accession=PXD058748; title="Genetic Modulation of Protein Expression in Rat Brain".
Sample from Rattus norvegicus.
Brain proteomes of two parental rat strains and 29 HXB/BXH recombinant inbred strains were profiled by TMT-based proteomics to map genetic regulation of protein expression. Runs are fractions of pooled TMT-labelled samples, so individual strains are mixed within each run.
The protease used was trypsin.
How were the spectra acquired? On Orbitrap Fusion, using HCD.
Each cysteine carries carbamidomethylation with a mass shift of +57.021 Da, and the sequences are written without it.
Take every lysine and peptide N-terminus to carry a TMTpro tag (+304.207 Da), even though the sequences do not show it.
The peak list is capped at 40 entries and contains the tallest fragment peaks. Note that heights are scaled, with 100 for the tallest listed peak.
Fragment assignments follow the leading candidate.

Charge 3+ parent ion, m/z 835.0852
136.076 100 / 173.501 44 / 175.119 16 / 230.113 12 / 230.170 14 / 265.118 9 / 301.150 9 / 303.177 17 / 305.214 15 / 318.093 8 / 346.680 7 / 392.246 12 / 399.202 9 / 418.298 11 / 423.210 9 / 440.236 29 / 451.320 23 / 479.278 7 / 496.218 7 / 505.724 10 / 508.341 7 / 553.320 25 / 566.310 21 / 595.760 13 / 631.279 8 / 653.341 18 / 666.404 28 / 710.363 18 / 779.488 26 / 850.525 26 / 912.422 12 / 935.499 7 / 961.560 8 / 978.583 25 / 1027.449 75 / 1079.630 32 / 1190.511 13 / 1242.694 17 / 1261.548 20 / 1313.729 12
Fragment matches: 175.12 (y1+ +R); 303.18 (y2+ +Q); 440.24 (y3+ +H); 553.32 (y4+ +L); 666.40 (y5+ +L); 779.49 (y6+ +L); 850.53 (y7+ +A); 978.58 (y8+ +Q); 1079.63 (y9+ +T); 1242.69 (y10+ +Y); 1313.73 (y11+ +A); 392.25 (b1+ +S); 479.28 (b2+ +S); 566.31 (b3+ +S); 653.34 (b4+ +S); 710.36 (b5+ +G); 912.42 (b7+ +SD); 1027.45 (b8+ +D); 1190.51 (b9+ +Y); 1261.55 (b10+ +A); 423.21 (y3-NH3+); 961.56 (y8-NH3+); 230.11 (internal TQ); 265.12 (internal YT); 301.15 (internal TQA); 318.09 (internal SDD); 136.08 (Imm-Y); 305.21 (intact tag)
Possible identities: {"SSSSGSDDYAYTQALLLHQR": "99%"}
PTMs: only the fixed ones
Theoretical neutral mass: 2502.2311 Da
Cleavages seen: 18 of 19
Precursor neutral mass: 2502.234 Da
Residues the ladder does not order: S6-D7